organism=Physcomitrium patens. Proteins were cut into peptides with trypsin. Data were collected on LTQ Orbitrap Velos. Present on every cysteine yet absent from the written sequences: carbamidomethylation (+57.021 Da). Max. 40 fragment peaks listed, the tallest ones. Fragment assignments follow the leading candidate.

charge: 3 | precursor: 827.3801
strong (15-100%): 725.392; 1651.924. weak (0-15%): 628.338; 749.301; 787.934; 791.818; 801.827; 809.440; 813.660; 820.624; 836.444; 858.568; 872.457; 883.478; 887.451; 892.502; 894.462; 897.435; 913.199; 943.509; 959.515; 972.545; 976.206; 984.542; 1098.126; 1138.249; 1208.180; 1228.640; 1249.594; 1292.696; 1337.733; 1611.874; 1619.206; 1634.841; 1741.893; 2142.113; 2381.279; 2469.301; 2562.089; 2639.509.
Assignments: 628.338 (y6), 725.392 (y7 +P), 872.457 (y8 +F), 943.509 (y9 +A), 1228.640 (y12 +PTS)
Sequence: SEDTAPTSGGYADPTSAFPGAPIDR, probability 0.60 or other, probability 0.40
Measured neutral mass: 2479.118 Da